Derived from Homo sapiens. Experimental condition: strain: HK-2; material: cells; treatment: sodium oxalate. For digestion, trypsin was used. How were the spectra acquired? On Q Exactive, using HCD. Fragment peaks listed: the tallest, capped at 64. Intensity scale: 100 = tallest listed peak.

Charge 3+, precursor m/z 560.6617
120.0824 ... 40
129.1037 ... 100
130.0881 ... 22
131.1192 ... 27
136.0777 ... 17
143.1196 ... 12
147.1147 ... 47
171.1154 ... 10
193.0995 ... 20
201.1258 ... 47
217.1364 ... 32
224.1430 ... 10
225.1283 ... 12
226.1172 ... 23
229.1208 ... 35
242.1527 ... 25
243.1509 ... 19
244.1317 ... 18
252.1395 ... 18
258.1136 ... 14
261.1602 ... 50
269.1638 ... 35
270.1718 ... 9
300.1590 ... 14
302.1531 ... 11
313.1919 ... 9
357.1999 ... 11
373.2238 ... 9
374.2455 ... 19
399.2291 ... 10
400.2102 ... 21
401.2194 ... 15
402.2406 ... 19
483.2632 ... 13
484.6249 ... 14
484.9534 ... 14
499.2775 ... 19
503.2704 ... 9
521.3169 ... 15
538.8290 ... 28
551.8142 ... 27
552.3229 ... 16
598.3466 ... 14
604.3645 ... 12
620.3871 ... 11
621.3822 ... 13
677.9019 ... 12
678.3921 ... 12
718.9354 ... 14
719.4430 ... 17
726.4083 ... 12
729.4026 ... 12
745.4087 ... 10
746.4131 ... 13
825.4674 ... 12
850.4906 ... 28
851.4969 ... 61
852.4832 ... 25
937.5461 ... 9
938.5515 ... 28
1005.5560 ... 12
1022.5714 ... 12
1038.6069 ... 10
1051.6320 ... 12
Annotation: {"y1-H2O": 129.10, "y7": 851.50, "y2": 261.16, "y1": 147.11, "a2": 201.13, "immonium F": 120.08, "b2": 229.12, "y8": 938.55, "y1-NH3": 130.09, "y3": 374.25, "y2-NH3": 244.13, "internal PFGV": 401.22, "y13(3+)": 484.62, "y11(2+)": 604.36, "y9": 1051.63, "y12(2+)": 677.90, "internal PFG": 302.15}
Peptide call: VEPFGVISNHLILNK
Confidence: very high
Could also be: none in contention
Modified residues: none
Elemental formula: C78H126N20O21
Calculated monoisotopic mass: 1678.9406 Da
Intensity explained: 42%
Protein: Matrin-3 (MATR3, P43243)
Measured neutral mass: 1678.963 Da
Order taken from the database: V1-E2, G5-V6, N9-I12